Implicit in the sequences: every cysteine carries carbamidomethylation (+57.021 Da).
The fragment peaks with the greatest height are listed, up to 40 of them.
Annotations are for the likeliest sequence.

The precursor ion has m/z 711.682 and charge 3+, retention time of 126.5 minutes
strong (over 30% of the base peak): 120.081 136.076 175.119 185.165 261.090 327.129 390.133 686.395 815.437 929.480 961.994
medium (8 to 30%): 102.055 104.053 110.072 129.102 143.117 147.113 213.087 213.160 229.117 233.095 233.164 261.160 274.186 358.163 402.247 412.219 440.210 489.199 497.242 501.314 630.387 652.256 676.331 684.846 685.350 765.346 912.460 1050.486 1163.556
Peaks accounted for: 175.119 y(1)+ +R, 274.186 y(2)+ +V, 402.247 y(3)+ +Q, 501.314 y(4)+ +V, 686.395 y(6)+ +GQ, 815.437 y(7)+ +E, 929.480 y(8)+ +N, 684.846 y(12)++, 261.090 b(2)+ +ME, 390.133 b(3)+ +E, 489.199 b(4)+ +V, 765.346 b(6)+ +YL, 912.460 y(8)-NH3+, 676.331 y(12)-NH3++, 233.095 a(2)+, 213.087 int. PD, 229.117 int. EV, 327.129 int. PDN, 358.163 int. EEV, 440.210 int. LPDN, 102.055 immonium E, 104.053 immonium M, 136.076 immonium Y, 685.350 y(12)++ iso1
Top candidate: MEEVYLPDNINEGQVQVR
Probability: 99%
Monoisotopic mass: 2132.0208 Da | Bonds covered: 11 of 17 | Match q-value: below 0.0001 | From protein: Prostaglandin reductase 2 (PTGR2, Q8N8N7) | Position in protein: 25-42 | Protein's organism: Homo sapiens | Precursor neutral mass: 2132.024 Da

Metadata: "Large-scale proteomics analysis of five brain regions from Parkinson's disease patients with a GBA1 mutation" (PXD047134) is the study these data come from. This one is from Homo sapiens. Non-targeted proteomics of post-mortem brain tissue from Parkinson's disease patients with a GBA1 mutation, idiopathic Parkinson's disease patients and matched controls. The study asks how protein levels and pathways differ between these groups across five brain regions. The sample: material: brain tissue; clinical group: idiopathic Parkinson's disease. Digestion: trypsin. Spectra were acquired by HCD fragmentation; the instrument was Q Exactive HF.